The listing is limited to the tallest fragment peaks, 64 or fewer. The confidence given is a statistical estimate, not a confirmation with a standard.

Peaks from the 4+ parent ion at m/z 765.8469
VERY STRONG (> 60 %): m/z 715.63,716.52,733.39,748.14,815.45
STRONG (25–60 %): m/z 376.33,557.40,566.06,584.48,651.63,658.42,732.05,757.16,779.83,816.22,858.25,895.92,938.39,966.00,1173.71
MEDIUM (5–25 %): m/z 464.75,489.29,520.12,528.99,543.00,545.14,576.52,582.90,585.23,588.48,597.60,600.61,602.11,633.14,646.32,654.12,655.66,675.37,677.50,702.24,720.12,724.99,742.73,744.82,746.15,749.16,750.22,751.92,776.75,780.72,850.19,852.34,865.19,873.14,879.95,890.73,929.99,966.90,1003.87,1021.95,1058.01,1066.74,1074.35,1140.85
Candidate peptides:
1. VREEGDEEGEGDEAEDEEQRGPELK[+229.1629]	0.99
Chemical formula: C120[13C]4H195N34[15N]O55
Theoretical neutral mass: 3059.3642 Da
Intensity explained: 36%
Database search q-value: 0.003
Protein match: Transcription elongation factor SPT6 (SUPT6H, Q7KZ85)
Organism: Homo sapiens
Precursor neutral mass: 3059.358 Da
Peak assignments:
376.33,y1
489.29,y2
715.63,y4
528.99,y7++
879.95,y13++
966.00,y15++
566.06,b10++
651.63,b12++
716.52,b13++
751.92,b14++
938.39,b17++
1173.71,b21++
858.25,b23+++
815.45,b7 or y12++

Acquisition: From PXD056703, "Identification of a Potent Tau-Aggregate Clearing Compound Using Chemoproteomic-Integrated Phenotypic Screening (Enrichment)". The sample is from Homo sapiens. Sample conditions: strain: SH-SY5Y; material: cell lysate; extract: streptavidin enrichment of probe-labelled proteins. Digestion: trypsin. The fragmentation method was CID, and the measurements were made on Orbitrap Fusion Lumos. Fragments were measured at unit resolution, so match them within 0.5 m/z.